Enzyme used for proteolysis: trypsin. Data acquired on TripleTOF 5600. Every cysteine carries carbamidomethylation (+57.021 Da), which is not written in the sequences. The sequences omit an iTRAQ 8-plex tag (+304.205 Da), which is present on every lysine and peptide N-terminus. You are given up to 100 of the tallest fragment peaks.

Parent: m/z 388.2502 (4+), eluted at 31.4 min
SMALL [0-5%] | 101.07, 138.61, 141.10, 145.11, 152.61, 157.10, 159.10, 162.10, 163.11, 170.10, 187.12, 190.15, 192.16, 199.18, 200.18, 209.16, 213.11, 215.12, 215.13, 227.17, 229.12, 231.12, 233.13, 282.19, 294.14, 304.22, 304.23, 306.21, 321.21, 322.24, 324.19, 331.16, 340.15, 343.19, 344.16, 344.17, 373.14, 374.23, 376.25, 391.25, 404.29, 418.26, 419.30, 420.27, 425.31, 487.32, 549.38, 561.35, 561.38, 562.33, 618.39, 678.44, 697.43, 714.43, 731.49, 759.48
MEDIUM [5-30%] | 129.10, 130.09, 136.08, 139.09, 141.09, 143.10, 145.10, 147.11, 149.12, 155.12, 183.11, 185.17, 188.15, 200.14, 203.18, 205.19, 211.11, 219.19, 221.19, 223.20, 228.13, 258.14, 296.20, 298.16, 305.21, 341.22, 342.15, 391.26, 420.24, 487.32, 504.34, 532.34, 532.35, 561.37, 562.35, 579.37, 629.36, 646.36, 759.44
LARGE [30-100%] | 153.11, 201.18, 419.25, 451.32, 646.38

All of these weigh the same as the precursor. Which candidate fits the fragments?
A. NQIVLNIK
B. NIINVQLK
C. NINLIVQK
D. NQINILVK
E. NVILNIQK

C
Ion matches (b and y): 4 for A, 4 for B, 7 for C, 2 for D and 3 for E.

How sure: 0.99
Annotation: b1 (419.25); b3 (646.38); y1 (451.32); y2-NH3 (562.35); b2 (532.34); whole tag (305.21); b3-NH3 (629.36); a2 (504.34); internal INL (341.22); a1 (391.26); y2 (579.37); y2-H2O (561.37); b4 (759.48); a3 (618.39); y3 (678.44); imm Q (101.07)